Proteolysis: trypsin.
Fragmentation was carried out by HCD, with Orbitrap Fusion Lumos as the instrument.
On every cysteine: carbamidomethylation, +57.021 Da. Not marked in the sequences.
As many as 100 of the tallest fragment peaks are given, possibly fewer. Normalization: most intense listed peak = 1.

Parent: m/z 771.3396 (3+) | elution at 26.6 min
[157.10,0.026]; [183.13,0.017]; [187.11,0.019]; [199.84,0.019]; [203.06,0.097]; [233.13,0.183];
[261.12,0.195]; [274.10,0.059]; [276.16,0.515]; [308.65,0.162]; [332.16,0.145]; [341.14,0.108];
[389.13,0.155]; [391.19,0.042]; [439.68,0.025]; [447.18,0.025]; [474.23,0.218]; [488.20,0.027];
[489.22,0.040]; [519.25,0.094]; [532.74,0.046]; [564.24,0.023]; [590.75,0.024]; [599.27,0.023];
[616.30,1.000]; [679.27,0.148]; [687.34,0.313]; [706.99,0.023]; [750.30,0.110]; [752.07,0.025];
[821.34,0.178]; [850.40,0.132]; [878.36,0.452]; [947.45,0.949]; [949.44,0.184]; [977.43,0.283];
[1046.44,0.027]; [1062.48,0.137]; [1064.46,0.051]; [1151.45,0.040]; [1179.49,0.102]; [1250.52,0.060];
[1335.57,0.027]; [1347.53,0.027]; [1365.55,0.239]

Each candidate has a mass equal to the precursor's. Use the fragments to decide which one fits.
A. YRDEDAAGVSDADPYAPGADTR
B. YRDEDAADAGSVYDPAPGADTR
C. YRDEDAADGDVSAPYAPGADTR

Choose A, YRDEDAAGVSDADPYAPGADTR. A count of matched b and y ions gives 24 for A, 13 for B and 14 for C.

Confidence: firm, 99%
Interpreted peaks: int. GV (157.10) | int. VS (187.11) | int. SD (203.06) | int. PY-28 (233.13) | int. PY (261.12) | int. SDA (274.10) | y_2 (276.16) | y_6(2+) (308.65) | int. PYA (332.16) | int. PGAD (341.14) | int. SDAD (389.13) | y_3 (391.19) | b_8(2+) (439.68) | int. ADPY (447.18) | y_9(2+) (474.23) | b_9(2+) (489.22) | y_5 (519.25) | b_10(2+) (532.74) | b_4 (564.24) | y_6-17 (599.27) | y_6 (616.30) | b_5 (679.27) | y_7 (687.34) | b_6 (750.30) | b_7 (821.34) | y_8 (850.40) | b_8 (878.36) | y_9 (947.45) | a_9 (949.44) | b_9 (977.43) | b_10-18 (1046.44) | y_10 (1062.48) | b_10 (1064.46) | b_11 (1179.49) | b_12 (1250.52) | y_13 (1335.57) | b_13-18 (1347.53) | b_13 (1365.55)